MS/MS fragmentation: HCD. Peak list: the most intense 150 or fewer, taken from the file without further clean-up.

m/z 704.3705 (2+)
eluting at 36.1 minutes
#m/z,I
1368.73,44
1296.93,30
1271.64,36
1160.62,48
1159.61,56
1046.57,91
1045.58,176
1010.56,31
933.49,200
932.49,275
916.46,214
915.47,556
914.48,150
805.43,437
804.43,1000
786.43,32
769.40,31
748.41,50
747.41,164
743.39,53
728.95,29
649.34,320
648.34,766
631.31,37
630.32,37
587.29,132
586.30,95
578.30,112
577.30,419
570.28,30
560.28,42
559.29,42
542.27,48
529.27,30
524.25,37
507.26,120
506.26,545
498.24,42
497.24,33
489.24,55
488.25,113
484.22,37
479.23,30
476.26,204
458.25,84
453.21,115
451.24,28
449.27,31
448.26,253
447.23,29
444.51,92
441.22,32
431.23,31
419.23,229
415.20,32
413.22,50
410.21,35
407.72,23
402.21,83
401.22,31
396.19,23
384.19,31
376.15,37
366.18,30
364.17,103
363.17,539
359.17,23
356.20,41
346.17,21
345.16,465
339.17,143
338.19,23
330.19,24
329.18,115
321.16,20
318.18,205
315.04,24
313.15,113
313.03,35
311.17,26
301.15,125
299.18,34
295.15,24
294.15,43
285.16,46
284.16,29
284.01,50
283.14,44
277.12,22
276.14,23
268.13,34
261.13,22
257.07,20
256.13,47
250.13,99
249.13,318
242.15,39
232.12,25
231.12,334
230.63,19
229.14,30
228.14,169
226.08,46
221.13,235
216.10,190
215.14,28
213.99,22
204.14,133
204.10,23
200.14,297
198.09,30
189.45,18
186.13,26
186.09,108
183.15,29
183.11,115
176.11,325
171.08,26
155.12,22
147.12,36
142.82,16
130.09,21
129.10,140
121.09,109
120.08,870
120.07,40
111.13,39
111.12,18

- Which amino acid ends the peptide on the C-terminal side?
  K (lysine).

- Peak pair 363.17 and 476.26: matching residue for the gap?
  Peak-to-peak difference 113.09; matches leucine or isoleucine (L/I), residue mass 113.08.

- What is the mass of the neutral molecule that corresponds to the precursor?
  Applying (m/z − 1.00728) × 2 yields 1406.726 Da.

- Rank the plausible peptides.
  FTNLQGVAASTNGK
Est. probability: 99%

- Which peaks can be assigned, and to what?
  [(120.08, "F immonium"), (121.09, "F immonium isotope"), (129.10, "y1-H2O+"), (130.09, "y1-NH3+"), (147.12, "y1+"), (186.13, "y2-H2O+"), (198.09, "TN-H2O internal"), (200.14, "NL-CO internal"), (204.14, "y2+"), (216.10, "TN internal"), (221.13, "a2+"), (228.14, "NL internal"), (229.14, "NL internal isotope"), (231.12, "b2-H2O+"), (232.12, "b2-H2O+ isotope"), (242.15, "LQ internal"), (249.13, "b2+"), (250.13, "b2+ isotope"), (285.16, "QGV internal"), (299.18, "LQG internal"), (301.15, "y3-NH3+"), (311.17, "TNL-H2O internal"), (318.18, "y3+"), (329.18, "TNL internal"), (330.19, "TNL internal isotope"), (345.16, "b3-H2O+"), (346.17, "b3-H2O+ isotope"), (356.20, "NLQ internal"), (363.17, "b3+"), (364.17, "b3+ isotope"), (401.22, "y4-H2O+"), (402.21, "y4-NH3+"), (413.22, "NLQG internal"), (419.23, "y4+"), (448.26, "a4+"), (449.27, "a4+ isotope"), (458.25, "b4-H2O+"), (476.26, "b4+"), (488.25, "y5-H2O+"), (489.24, "y5-NH3+"), (506.26, "y5+"), (559.29, "y6-H2O+"), (560.28, "y6-NH3+"), (577.30, "y6+"), (586.30, "b5-H2O+"), (587.29, "b5-NH3+"), (630.32, "y7-H2O+"), (631.31, "y7-NH3+"), (648.34, "y7+"), (649.34, "y7+ isotope"), (743.39, "b7-NH3+"), (747.41, "y8+"), (748.41, "y8+ isotope"), (804.43, "y9+"), (805.43, "y9+ isotope"), (914.48, "y10-H2O+"), (915.47, "y10-NH3+"), (932.49, "y10+"), (933.49, "y10+ isotope"), (1045.58, "y11+"), (1159.61, "y12+"), (1160.62, "y12+ isotope")]

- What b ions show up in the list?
  b2, b3 and b4.

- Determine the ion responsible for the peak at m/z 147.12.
  At m/z 147.12: y1+, corresponding to the last residue (K), charge 1+.